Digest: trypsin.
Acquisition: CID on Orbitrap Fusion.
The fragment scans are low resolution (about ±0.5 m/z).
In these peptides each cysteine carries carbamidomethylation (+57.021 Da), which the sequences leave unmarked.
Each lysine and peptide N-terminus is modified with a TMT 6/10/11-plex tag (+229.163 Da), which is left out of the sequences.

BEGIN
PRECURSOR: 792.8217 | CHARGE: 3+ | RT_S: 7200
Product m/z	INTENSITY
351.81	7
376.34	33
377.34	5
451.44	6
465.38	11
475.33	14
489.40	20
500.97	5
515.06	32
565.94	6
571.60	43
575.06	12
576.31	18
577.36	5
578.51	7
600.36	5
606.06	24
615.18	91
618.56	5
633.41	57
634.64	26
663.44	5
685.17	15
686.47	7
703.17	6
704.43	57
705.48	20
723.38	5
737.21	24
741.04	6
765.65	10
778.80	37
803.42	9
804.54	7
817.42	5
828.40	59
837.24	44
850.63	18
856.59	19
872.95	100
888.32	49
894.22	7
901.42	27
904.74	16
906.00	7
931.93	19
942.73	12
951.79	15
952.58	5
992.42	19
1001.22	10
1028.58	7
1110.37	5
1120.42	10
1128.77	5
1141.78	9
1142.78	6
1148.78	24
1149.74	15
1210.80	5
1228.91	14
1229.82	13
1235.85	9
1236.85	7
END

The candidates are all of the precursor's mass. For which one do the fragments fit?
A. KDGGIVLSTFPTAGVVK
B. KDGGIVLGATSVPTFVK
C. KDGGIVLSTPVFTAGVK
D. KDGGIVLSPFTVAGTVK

Option D. Count of matched b and y ions: 17 for A, 15 for B, 18 for C and 26 for D.

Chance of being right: 99%
Peak identities:
- b2^2+, 351.81
- y1, 376.34
- y1 M+1, 377.34
- b5^2+, 465.38
- y2, 475.33
- b6^2+, 515.06
- y9-18^2+, 565.94
- b7^2+, 571.60
- y9^2+, 575.06
- y3, 576.31
- y3 M+1, 577.36
- b8-18^2+, 606.06
- b8^2+, 615.18
- y10^2+, 618.56
- y4, 633.41
- b9^2+, 663.44
- y5-18, 686.47
- y5, 704.43
- y5 M+1, 705.48
- b10^2+, 737.21
- y6, 803.42
- b12^2+, 837.24
- b13^2+, 872.95
- b14^2+, 901.42
- y7, 904.74
- b15-18^2+, 942.73
- b15^2+, 951.79
- b16^2+, 1001.22
- b6, 1028.58
- b7, 1141.78
- b7 M+1, 1142.78
- y9, 1148.78
- y9 M+1, 1149.74
- b8-18, 1210.80
- b8, 1228.91
- b8 M+1, 1229.82
- y10, 1235.85
- y10 M+1, 1236.85